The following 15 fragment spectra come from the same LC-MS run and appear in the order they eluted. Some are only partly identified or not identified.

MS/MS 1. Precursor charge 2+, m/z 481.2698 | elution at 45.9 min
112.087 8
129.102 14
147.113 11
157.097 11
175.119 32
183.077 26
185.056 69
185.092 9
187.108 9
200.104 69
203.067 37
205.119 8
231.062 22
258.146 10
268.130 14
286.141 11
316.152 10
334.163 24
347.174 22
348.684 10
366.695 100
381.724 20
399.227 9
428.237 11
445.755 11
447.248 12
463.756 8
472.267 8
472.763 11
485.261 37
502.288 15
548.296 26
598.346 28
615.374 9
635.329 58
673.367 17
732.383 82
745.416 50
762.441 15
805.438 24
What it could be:
  AQFIGNRR: high
Modifications: none | Mass error: -0.3 ppm | Taxon: Homo sapiens
Assignments:
ion	m/z
y1	175.119
y4	502.288
y5	615.374
y6	762.441
y6²⁺	381.724
y7²⁺	445.755
b2	200.104
b3	347.174
y3-NH3	428.237
y4-NH3	485.261
y5-NH3	598.346
y6-NH3	745.416
b2-NH3	183.077
p-H2O²⁺	472.267
p-NH3²⁺	472.763
imm R-NH3	112.087

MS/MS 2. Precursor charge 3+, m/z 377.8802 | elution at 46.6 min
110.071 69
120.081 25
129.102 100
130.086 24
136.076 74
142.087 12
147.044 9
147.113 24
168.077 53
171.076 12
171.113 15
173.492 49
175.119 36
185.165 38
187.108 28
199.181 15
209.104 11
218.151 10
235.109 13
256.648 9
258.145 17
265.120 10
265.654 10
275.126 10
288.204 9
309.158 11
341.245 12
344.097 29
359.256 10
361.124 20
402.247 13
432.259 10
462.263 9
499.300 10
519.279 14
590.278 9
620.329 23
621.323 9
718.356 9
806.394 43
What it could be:
  VLLGETGK(cm)EK: medium
Assignments:
ion	m/z
y1	147.113
y3	462.263
y4	519.279
y5	620.329
y7	806.394
y1-H2O	129.102
y1-NH3	130.086
y2-H2O	258.145
a2	185.165

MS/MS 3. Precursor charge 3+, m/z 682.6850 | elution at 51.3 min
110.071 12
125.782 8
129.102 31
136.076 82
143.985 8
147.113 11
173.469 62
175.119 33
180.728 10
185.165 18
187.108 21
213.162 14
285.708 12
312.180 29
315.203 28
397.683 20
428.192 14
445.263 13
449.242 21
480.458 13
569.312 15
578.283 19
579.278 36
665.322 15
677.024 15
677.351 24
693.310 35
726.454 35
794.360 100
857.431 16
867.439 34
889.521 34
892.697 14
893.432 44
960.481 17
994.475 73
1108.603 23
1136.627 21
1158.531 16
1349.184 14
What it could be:
  K(cm)KVLAQYYTVTDEHHR: low
  KK(cm)VLAQYYTVTDEHHR: very low
Assignments (top candidate):
ion	m/z
y1	175.119
y2	312.180
y3	449.242
y4	578.283
y5	693.310
y6	794.360
y6²⁺	397.683
y7	893.432
y8	994.475
y9²⁺	579.278
b2	315.203
b6	726.454
b7	889.521
b7²⁺	445.263
y14-H2O²⁺	857.431
internal-VL-CO	185.165
internal-VL	213.162
imm H	110.071
imm Y	136.076

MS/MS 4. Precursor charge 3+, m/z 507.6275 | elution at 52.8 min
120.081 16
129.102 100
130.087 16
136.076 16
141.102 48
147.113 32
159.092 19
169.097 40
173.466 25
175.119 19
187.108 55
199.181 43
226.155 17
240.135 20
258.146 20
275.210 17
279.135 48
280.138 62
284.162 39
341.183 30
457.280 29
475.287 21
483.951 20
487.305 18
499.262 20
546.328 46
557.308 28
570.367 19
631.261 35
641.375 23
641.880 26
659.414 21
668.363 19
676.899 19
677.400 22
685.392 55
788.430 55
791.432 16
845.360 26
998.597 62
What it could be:
  APAPK(cm)PELIAAEKK: medium
Assignments:
ion	m/z
y1	147.113
y2	275.210
y4	475.287
y5	546.328
y6	659.414
y9	998.597
y11²⁺	641.375
y12²⁺	676.899
y13³⁺	483.951
b2	169.097
b3	240.135
y1-H2O	129.102
y1-NH3	130.087
y4-H2O	457.280
a2	141.102
y11²⁺ iso1	641.880
y12²⁺ iso1	677.400

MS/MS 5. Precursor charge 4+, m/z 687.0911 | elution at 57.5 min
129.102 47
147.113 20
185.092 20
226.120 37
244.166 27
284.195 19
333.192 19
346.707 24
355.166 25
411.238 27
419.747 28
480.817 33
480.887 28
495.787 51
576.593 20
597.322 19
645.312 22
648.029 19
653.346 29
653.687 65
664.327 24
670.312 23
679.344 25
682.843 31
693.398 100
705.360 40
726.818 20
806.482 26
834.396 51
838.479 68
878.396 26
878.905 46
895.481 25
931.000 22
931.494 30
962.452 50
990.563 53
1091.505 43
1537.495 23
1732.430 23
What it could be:
  KQKPQEVPQEN(deam)GM(ox)EDPSISFSKPK: fairly high
  KQKPQEVPQ(deam)ENGM(ox)EDPSISFSKPK: very low
Modifications: deamidation on N11 and oxidation on M13 | Mass error: +0.9 ppm | Taxon: Homo sapiens
Assignments (top candidate):
ion	m/z
y1	147.113
y2	244.166
y6	693.398
y7	806.482
y9	990.563
y9²⁺	495.787
b7	838.479
b7²⁺	419.747
b12²⁺	682.843
b15²⁺	878.396
y1-H2O	129.102
internal-PQEVPQ	679.344
b15²⁺ iso1	878.905

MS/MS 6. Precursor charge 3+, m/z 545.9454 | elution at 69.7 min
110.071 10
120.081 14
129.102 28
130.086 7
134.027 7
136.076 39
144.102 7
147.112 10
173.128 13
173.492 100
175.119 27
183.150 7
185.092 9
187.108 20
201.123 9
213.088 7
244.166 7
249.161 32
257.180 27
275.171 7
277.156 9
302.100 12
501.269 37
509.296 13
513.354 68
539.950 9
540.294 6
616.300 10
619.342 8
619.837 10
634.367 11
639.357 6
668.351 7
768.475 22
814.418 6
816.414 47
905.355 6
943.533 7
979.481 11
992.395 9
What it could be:
  ETEFK(cm)DDSLPIKR: very low
Assignments:
ion	m/z
y1	175.119
y4	513.354
y4²⁺	257.180
y8	943.533
b2-H2O	213.088
b7-H2O	905.355
b8-H2O	992.395
p-H2O³⁺	539.950
imm F	120.081

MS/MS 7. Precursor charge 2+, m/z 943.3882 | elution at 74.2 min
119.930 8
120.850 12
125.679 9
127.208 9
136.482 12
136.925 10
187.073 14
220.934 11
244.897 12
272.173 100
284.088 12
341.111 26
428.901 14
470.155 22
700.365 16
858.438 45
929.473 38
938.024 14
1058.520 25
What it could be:
  AN(-nh3)DGEGGDEEAGTEEAVPR: low
Assignments:
ion	m/z
y2	272.173
y6	700.365
y8	858.438
y9	929.473
y10	1058.520
b3	284.088
b4	341.111
b5	470.155
internal-GE	187.073

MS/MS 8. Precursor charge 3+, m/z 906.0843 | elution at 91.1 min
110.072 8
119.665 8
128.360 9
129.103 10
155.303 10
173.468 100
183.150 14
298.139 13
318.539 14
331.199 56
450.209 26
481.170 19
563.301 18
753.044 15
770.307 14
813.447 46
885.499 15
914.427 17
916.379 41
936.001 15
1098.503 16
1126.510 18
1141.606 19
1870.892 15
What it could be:
  QGAESDQAEPIIC(cm)SSGAEAPANSLPSK selected as M+1: low
Assignments:
ion	m/z
y3	331.199
y8	813.447
y12	1141.606
b9	916.379
b11	1126.510
y1-H2O	129.103
b8-NH3	770.307

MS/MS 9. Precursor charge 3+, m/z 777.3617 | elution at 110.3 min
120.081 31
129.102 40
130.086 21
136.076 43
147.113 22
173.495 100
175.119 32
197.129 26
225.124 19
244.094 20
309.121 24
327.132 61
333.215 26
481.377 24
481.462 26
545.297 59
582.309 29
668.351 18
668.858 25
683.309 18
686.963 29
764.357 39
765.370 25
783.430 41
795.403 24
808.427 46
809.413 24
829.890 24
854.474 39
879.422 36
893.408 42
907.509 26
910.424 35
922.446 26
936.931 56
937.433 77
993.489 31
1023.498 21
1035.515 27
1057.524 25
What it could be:
  ESQIDVLQQDELDSYPDSVK and a sodium ion in place of a proton (+21.982 Da), position not fixed by the fragments: low
Assignments:
ion	m/z
y1	147.113
y3	333.215
y5	545.297
y7	795.403
y8	910.424
y9	1023.498
y14²⁺	829.890
y15²⁺	879.422
y16²⁺	936.931
y17²⁺	993.489
y18²⁺	1057.524
y1-H2O	129.102
y1-NH3	130.086
y8-NH3	893.408
b3-H2O	327.132
imm Y	136.076
y16²⁺ iso1	937.433

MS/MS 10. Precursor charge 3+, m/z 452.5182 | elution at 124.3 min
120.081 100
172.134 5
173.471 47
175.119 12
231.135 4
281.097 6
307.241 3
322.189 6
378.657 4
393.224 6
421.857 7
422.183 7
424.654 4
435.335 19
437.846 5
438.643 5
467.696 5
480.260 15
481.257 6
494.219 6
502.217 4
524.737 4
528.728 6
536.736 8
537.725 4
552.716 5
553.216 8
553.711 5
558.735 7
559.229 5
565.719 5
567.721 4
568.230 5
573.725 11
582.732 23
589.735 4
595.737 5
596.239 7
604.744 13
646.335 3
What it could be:
  FC(cm)IWTESAFR plus a calcium ion in place of two protons (+37.947 Da), site not determined: fairly high
Taxon: Homo sapiens
Assignments:
ion	m/z
y1	175.119
y2	322.189
y3	393.224
y4	480.260
y7²⁺	467.696
y9²⁺	604.744
b3	422.183
y9-H2O²⁺	595.737
y9-NH3²⁺	596.239
a2	281.097
imm F	120.081

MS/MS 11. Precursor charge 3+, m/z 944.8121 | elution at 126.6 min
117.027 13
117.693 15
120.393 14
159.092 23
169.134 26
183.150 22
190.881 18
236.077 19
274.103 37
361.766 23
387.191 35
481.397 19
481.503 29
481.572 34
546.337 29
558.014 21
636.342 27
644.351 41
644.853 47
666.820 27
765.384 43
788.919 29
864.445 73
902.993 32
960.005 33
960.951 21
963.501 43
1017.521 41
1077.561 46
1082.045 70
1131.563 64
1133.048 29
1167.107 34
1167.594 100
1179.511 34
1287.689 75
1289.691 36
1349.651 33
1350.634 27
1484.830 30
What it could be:
  LSDALAVEDDQVAPVPLNVVETSSSVR, carrying a sodium ion in place of a proton (+21.982 Da) at an undetermined site: low
Assignments:
ion	m/z
y6	636.342
y7	765.384
y8	864.445
y9	963.501
y10	1077.561
y12	1287.689
y12²⁺	644.351
y18²⁺	960.005
y19²⁺	1017.521
y20²⁺	1082.045
y21²⁺	1131.563
y22²⁺	1167.107
b4	387.191
b11	1179.511
b13	1349.651
internal-SDA	274.103
y12²⁺ iso1	644.853

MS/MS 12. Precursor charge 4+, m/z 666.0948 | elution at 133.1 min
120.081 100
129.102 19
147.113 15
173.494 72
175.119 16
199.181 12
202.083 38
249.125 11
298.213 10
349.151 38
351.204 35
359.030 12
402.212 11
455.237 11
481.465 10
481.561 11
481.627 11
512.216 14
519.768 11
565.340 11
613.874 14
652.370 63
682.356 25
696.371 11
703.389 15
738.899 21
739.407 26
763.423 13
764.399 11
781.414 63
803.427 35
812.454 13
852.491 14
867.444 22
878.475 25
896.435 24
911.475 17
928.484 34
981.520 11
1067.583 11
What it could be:
  SNFYIK(cm)VRPAELEQFESTIGFK: medium
Assignments:
ion	m/z
y1	147.113
y3	351.204
y5	565.340
y6	652.370
y7	781.414
y8	928.484
b2	202.083
b3	349.151
b4	512.216
b11²⁺	682.356
b11³⁺	455.237
b12²⁺	738.899
b13²⁺	803.427
b14²⁺	867.444
y1-H2O	129.102
y9-H2O²⁺	519.768
imm F	120.081
b12²⁺ iso1	739.407

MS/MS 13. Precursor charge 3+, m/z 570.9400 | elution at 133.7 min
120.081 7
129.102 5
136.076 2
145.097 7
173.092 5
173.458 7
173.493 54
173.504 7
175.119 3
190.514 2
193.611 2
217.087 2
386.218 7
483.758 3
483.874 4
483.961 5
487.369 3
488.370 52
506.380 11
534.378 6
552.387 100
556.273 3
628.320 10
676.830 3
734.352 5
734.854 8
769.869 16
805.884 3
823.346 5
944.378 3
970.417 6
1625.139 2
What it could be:
  TAADELEAFLGGGAPGGR + a sodium ion in place of a proton (+21.982 Da) (site open): low
Assignments:
ion	m/z
y1	175.119
y4	386.218
y4²⁺	193.611
y8	628.320
y14²⁺	676.830
y15²⁺	734.352
y16²⁺	769.869
b2	173.092
b8	823.346
b9	970.417
a2	145.097
imm F	120.081
y15²⁺ iso1	734.854

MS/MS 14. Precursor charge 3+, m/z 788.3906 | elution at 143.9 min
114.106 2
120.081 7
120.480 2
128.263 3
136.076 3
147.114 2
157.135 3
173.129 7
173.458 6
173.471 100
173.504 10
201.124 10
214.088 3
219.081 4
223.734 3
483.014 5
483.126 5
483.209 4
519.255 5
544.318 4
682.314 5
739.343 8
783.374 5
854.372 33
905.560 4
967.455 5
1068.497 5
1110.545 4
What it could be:
  SLLGPYLVFM(ox)ASTIN(deam)GYEGTGR: fairly high
Modifications: oxidation on M10 and deamidation on N15 | Mass error: -0.6 ppm | Taxon: Homo sapiens
Assignments:
ion	m/z
y5	519.255
y6	682.314
y7	739.343
y8	854.372
y9	967.455
y10	1068.497
b2	201.124
a2	173.129
imm F	120.081
imm Y	136.076

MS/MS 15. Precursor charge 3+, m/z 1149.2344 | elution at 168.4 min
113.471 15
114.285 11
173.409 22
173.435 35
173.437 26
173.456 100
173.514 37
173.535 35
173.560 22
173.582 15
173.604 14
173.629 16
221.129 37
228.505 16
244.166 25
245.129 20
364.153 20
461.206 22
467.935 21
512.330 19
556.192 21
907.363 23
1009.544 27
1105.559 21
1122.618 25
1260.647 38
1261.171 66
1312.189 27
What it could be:
  TFDPFSETPVDGVIAATC(cm)SVQVISGQFLSDKK selected as M+1: low
Assignments:
ion	m/z
y9	1009.544
y10	1122.618
y24²⁺	1260.647
b3	364.153
b4	461.206
a2	221.129

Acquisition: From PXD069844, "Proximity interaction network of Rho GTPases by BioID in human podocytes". This one is from Homo sapiens. Protein cleavage by trypsin. Data acquired on Orbitrap Fusion.